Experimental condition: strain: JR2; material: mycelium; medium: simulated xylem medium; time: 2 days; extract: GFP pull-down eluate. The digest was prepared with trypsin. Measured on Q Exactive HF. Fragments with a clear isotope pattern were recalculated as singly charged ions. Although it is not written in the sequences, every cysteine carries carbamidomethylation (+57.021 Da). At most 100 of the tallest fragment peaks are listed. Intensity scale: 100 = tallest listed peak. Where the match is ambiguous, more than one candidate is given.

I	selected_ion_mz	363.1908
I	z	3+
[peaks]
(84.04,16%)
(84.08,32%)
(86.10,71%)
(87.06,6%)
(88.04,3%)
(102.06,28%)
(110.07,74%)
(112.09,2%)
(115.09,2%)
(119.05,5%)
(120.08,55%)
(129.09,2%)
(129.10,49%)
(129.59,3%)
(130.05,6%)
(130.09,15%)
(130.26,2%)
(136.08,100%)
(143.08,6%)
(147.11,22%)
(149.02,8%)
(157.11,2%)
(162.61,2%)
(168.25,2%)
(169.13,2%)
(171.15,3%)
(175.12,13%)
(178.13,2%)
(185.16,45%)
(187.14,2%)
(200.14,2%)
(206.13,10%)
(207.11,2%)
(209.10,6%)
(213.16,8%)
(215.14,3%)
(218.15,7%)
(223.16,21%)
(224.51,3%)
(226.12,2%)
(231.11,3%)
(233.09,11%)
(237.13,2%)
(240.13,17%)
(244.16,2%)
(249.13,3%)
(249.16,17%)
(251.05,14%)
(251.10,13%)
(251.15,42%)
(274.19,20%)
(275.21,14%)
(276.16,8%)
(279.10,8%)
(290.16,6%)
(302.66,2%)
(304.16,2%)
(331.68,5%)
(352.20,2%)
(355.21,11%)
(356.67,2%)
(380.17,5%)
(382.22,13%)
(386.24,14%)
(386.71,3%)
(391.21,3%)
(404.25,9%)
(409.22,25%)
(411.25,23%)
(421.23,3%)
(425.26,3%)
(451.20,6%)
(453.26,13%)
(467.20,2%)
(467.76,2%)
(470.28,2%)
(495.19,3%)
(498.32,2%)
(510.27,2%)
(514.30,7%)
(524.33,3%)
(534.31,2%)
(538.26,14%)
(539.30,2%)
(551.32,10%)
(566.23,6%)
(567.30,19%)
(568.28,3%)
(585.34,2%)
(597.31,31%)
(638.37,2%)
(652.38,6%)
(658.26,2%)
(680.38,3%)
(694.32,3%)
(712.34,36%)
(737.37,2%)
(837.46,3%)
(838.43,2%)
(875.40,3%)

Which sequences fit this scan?
VLYDGGQHAK
Match confidence: confident

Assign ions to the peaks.
147.11  y1
218.15  y2
355.21  y3
597.31  y6
712.34  y7
356.67  y7++
875.40  y8
213.16  b2
129.10  y1-H2O
130.09  y1-NH3
200.14  y2-H2O
694.32  y7-H2O
185.16  a2
380.17  internal GGQH
84.04  imm. Q-NH3
84.08  imm. K-NH3
86.10  imm. L/I
88.04  imm. D
110.07  imm. H
136.08  imm. Y

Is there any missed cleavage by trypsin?
It has none.

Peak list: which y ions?
y1, y2, y3, y6, y7 and y8.

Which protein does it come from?
Formate dehydrogenase (BJF96_g1329, A0AA44WQ41), residues 7 to 16; number of other genes with the same peptide: 1.